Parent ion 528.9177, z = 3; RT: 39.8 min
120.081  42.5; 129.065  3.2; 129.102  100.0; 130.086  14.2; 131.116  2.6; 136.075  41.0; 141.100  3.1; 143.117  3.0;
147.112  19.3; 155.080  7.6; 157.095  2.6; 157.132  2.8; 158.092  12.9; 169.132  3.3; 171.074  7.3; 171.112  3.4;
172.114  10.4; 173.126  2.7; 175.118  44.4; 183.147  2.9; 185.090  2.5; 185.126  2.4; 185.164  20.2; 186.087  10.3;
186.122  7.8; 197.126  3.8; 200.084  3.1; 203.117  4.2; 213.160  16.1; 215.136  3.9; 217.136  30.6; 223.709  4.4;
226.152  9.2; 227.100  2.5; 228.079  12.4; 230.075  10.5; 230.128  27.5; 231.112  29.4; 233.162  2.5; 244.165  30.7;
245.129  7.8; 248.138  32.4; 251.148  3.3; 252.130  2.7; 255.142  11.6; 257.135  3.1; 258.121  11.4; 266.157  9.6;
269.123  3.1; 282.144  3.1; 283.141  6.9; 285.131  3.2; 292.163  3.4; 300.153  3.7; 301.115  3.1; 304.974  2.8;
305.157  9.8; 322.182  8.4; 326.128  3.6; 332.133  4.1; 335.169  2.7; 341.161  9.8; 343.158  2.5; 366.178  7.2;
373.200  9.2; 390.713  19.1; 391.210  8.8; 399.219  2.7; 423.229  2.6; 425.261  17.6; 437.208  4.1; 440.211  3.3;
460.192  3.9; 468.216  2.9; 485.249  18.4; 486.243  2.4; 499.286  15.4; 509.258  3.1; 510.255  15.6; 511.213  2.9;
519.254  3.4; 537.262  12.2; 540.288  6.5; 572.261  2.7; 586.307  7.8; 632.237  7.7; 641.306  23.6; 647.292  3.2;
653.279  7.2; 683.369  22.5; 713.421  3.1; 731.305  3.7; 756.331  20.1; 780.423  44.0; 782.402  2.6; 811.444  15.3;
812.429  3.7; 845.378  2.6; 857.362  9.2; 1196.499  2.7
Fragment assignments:
- immonium F, 120.081
- immonium Y, 136.075
- y(1)-NH3, 158.092
- y(1), 175.118
- y(3)-H2O(2+), 203.117
- int PPG, 252.130
- int PGN, 269.123
- b(2), 292.163
- y(2)-NH3, 305.157
- y(2), 322.182
- y(3), 423.229
- int PPGNA, 437.208
- y(4), 510.255
- y(5), 641.306
- y(12)(2+), 647.292
- y(6), 756.331
- y(7), 857.362
Candidate peptides:
  YKPPGNATDMSTFR [90%]
Modifications: none; Calculated monoisotopic mass: 1583.7402 Da; Error: -5.6 ppm; Backbone bonds with an ion: 8 of 13; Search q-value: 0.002; Taxon: Mus musculus

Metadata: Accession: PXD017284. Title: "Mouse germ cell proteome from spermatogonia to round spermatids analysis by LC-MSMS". The origin of the sample is Mus musculus. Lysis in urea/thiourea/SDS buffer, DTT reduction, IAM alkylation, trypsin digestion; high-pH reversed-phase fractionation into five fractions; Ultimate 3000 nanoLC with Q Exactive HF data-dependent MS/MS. Sample details: material: male germ cells; fraction: fraction 3. For digestion, trypsin was used. Instrument used: Q Exactive HF. Fragmentation used: HCD.